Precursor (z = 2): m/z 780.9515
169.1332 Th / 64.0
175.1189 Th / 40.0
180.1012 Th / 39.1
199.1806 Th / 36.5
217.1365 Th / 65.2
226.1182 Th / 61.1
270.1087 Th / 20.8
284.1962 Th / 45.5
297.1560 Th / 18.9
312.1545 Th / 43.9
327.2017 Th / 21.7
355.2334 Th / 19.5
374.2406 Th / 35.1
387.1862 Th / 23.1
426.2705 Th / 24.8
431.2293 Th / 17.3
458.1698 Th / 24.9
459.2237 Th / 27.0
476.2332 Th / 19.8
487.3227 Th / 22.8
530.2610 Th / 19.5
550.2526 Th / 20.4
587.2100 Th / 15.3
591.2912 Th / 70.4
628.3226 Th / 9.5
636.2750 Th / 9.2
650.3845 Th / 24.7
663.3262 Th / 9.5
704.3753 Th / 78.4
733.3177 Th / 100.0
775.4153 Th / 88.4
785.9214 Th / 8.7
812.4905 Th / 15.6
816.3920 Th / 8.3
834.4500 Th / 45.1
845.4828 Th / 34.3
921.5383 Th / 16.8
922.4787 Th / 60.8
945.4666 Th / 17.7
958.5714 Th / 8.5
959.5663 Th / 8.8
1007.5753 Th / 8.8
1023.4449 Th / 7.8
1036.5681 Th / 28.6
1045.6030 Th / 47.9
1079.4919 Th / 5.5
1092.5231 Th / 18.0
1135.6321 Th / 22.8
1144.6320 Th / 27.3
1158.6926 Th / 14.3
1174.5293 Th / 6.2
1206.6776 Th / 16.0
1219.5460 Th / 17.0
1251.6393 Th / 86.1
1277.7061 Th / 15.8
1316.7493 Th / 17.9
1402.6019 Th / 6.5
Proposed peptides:
* VALAAVDTAVYILNK 0.99
Calculated mass: 1559.8923 Da | Precursor error: -2.5 ppm | Share of listed intensity explained: 16% | Bonds covered: 8 of 14
Fragment annotation:
y3 +LNK 374.2406
y4 +I 487.3227
y5 +Y 650.3845
y8 +TAV 921.5383
y9 +D 1036.5681
y10 +V 1135.6321
y11 +A 1206.6776
y12 +A 1277.7061
b3 +VAL 284.1962
b4 +A 355.2334
b5 +A 426.2705

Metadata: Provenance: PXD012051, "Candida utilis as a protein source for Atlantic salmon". Material from Salmo salar was analysed. Sample details: material: blood plasma. Proteins were proteolysed with trypsin. These spectra were measured on Q Exactive.